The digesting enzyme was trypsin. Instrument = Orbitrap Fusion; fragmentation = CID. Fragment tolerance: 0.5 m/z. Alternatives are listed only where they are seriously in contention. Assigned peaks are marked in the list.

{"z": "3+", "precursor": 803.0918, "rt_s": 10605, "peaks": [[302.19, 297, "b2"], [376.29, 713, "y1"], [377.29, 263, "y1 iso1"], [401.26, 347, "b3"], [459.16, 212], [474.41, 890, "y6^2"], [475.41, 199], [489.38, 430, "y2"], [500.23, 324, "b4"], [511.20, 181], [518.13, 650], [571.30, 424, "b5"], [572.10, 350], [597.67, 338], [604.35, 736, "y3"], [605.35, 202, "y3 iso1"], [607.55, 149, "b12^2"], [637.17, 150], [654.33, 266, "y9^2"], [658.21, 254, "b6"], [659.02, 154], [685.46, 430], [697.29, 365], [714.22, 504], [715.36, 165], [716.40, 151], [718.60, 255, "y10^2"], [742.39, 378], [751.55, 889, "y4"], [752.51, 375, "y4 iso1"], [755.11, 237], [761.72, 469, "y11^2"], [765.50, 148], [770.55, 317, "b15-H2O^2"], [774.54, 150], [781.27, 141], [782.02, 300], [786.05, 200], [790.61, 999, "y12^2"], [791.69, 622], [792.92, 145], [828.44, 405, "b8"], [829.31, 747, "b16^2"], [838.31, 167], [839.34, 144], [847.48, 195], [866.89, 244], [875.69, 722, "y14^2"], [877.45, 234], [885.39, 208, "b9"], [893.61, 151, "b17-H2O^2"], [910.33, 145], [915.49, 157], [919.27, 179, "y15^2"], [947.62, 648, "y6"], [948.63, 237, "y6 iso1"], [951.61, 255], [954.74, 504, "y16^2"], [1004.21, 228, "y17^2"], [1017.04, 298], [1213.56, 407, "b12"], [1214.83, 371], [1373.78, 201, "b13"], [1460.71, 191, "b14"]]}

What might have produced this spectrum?
[Acetyl]-MQVVASGLGSQIC[Carbamidomethyl]SPVFDLK[TMT6plex]
Probability correct: 99%

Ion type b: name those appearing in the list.
b2, b3, b4, b5, b6, b8, b9, b12, b13, b14 and b16.

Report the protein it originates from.
Lactonase drp35 (PAPYR_3758, A0ABQ8UNK1), residues 1 to 20.

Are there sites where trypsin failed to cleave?
No.